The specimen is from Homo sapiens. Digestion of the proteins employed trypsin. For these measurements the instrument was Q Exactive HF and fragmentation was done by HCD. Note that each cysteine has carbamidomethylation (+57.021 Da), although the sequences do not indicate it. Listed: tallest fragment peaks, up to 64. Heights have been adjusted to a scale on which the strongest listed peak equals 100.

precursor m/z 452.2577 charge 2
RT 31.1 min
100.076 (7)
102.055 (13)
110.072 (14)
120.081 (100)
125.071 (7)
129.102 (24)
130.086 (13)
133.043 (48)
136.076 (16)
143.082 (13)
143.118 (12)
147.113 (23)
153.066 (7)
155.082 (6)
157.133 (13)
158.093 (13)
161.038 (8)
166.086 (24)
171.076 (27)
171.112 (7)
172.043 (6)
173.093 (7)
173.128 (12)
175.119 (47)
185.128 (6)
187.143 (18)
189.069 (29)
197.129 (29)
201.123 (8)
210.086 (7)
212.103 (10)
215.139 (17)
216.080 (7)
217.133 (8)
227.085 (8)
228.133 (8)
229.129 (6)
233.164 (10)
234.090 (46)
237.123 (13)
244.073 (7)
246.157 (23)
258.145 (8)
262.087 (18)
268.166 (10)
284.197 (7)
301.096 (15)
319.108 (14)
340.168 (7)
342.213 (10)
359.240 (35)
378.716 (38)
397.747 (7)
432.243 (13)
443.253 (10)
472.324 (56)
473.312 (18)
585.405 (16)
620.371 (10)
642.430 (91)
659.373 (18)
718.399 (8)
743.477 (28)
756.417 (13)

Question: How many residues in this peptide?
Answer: 8 residues in total.

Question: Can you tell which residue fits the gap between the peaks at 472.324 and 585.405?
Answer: The gap is 113.081, which matches leucine or isoleucine (L/I), residue mass 113.084.

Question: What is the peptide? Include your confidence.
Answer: CTGLLLAR
Reliability: 99%

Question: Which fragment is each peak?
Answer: y1 +R = 175.119, y2 +A = 246.157, y3 +L = 359.240, y4 +L = 472.324, y5 +L = 585.405, y6 +G = 642.430, y7 +T = 743.477, b2 +CT = 262.087, b3 +G = 319.108, y1-17 = 158.093, y2-17 = 229.129, y3-17 = 342.213, b2-18 = 244.073, b3-18 = 301.096, a1 = 133.043, a2 = 234.090, precursor-18^2+ = 443.253, internal GL-28 = 143.118, internal LA-28 = 157.133, internal GL = 171.112, internal LA = 185.128, internal GLL = 284.197

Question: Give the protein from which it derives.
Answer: Large ribosomal subunit protein uL18 (RPL5, P46777), residues 100 to 107.